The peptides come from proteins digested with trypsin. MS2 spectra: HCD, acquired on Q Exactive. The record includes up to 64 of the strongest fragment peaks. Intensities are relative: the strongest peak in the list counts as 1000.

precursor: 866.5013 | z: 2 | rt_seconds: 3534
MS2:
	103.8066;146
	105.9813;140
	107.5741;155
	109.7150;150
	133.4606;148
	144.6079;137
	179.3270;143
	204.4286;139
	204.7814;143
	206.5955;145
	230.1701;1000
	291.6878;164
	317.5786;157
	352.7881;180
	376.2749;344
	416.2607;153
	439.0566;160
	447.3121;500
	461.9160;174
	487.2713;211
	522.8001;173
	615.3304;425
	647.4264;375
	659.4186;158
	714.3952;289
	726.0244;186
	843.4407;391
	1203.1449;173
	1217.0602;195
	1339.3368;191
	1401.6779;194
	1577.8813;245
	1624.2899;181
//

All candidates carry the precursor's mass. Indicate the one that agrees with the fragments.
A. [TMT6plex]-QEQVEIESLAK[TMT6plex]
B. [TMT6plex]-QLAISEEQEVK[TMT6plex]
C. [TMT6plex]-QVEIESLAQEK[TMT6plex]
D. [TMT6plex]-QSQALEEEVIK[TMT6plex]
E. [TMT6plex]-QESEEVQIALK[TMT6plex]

A

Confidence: firm
Explained peaks:
tag ion 230.17
y2 447.31
b3 615.33
b5 843.44
y4 647.43
y1 376.27
b4 714.40
b2 487.27